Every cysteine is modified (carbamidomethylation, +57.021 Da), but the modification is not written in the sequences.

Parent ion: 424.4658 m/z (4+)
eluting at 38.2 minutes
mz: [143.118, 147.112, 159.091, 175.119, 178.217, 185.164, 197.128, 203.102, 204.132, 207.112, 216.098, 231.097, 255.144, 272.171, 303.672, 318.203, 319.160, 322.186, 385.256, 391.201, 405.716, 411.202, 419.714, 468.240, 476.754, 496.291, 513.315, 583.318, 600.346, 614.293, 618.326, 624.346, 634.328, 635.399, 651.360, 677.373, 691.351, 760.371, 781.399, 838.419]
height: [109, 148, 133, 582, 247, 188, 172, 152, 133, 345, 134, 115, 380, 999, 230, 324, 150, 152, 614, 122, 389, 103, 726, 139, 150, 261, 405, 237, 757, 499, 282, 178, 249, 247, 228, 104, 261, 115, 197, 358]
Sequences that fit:
1) KDHGPVFGPCSQLPR	99%
Formula: C74H115N23O21S
Theoretical neutral mass: 1693.8359 Da
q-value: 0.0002
Source protein: Retinaldehyde-binding protein 1 (RLBP1, P12271)
Neutral mass: 1693.834 Da
Order taken from the database: K1-V6
Assignments:
175.12 → y1+
272.17 → y2+
385.26 → y3+
513.32 → y4+
600.35 → y5+
760.37 → y6+
634.33 → b6+
781.40 → b7+
391.20 → b7++
838.42 → b8+
419.71 → b8++
468.24 → b9++
255.14 → y2-NH3+
496.29 → y4-NH3+
583.32 → y5-NH3+
411.20 → b8-NH3++
197.13 → int(PV)
216.10 → int(SQ)

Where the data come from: The sample was obtained from Homo sapiens. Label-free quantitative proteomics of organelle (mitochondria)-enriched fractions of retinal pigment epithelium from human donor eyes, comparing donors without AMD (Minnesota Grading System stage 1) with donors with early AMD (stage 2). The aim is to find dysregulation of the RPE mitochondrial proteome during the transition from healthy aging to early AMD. Conditions of this sample: material: retinal pigment epithelium, organelle-enriched fraction; clinical group: no AMD (Minnesota Grading System stage 1). The protein sample was treated with trypsin for digestion. Instrument: Orbitrap Fusion Lumos.